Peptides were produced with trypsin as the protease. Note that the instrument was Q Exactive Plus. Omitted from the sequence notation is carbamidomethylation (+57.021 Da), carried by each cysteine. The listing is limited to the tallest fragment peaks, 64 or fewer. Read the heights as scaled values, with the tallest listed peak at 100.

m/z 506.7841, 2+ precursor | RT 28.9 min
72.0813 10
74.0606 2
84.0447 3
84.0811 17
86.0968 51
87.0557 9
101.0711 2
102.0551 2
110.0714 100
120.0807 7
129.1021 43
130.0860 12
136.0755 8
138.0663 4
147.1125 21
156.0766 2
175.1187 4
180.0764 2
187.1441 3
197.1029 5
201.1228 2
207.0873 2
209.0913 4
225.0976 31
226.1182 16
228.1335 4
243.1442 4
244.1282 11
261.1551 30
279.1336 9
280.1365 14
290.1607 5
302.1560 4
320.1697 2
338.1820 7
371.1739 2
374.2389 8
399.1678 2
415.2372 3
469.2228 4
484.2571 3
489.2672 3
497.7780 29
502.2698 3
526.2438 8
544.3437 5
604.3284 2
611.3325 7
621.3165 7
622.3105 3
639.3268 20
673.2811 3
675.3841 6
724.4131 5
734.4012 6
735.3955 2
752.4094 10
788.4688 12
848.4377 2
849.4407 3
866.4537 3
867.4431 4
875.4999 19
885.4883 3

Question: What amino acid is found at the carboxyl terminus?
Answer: Lysine (K)

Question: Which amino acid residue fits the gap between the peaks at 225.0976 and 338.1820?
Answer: Difference 113.0844, in line with leucine or isoleucine (L/I) (residue mass 113.0841).

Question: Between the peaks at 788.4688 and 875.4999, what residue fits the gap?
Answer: A difference of 87.0311 is observed; it matches serine (S), residue mass 87.0320.

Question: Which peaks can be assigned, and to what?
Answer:
110.0714 → imm H
86.0968 → imm L/I
129.1021 → y1-H2O
225.0976 → b2
261.1551 → y2
497.7780 → p-H2O++
147.1125 → y1
639.3268 → b6
875.4999 → y8
84.0811 → imm K-NH3
788.4688 → y7
130.0860 → y1-NH3
244.1282 → y2-NH3
752.4094 → b7
87.0557 → imm N
374.2389 → y3
526.2438 → b5
611.3325 → a6
621.3165 → b6-H2O
338.1820 → b3
734.4012 → b7-H2O
675.3841 → y6
544.3437 → y5
724.4131 → a7
197.1029 → a2
243.1442 → y2-H2O
469.2228 → b4
228.1335 → int(LN)
866.4537 → b8
415.2372 → int(LMGL)
201.1228 → int(SL)
207.0873 → b2-H2O
848.4377 → b8-H2O
320.1697 → b6++

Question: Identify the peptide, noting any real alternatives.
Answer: HSLMGLLNK (secure, 99%)

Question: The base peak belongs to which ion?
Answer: The annotation at m/z 110.0714 is imm H, which stands for the immonium ion of histidine.

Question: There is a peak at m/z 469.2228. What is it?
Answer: m/z 469.2228 is assigned as b4, that is, the first 4 residues (HSLM), charge 1+.

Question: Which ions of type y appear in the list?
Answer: y1, y2, y3, y5, y6, y7 and y8.